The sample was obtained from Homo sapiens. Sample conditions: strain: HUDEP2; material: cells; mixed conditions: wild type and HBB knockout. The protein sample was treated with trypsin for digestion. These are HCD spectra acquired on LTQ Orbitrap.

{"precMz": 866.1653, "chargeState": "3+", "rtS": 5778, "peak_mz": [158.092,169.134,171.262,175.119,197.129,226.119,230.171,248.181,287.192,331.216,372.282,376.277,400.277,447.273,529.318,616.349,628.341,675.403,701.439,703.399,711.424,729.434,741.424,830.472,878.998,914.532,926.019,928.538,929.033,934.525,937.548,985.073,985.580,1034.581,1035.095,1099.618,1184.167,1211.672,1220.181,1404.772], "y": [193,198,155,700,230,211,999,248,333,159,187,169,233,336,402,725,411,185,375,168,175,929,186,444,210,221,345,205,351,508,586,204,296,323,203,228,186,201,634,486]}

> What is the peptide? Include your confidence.
  [TMT6plex]-GLESLPPLRPQQNPVLPVAGER | firm

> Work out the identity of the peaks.
whole tag (230.171) | b5 (729.434) | b4 (616.349) | y1 (175.119) | y9 (937.548) | y17++ (934.525) | y13 (1404.772) | b13++ (830.472) | y6 (628.341) | b3 (529.318) | a5 (701.439) | b15++ 13C (929.033) | y17-NH3++ (926.019) | b1 (287.192) | y19++ (1034.581) | b16++ 13C (985.580) | b2 (400.277) | internal PV (197.129) | internal PQ (226.119) | b14++ (878.998) | b15++ (928.538) | b16++ (985.073) | b21++ (1211.672) | internal PV-CO (169.134) | y1-NH3 (158.092) | a2 (372.282) | y7 (741.424) | b5-H2O (711.424)

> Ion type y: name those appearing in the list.
y1, y6, y7, y9, y13, y17 and y19.

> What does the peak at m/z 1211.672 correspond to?
The peak at m/z 1211.672 is assigned to b21++, which represents the first 21 residues (GLESLPPLRPQQNPVLPVAGE), charge 2+.

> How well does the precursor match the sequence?
Referenced to the computed m/z of 866.1639, the error is +1.6 ppm.

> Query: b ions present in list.
b1, b2, b3, b4, b5, b13, b14, b15, b16 and b21.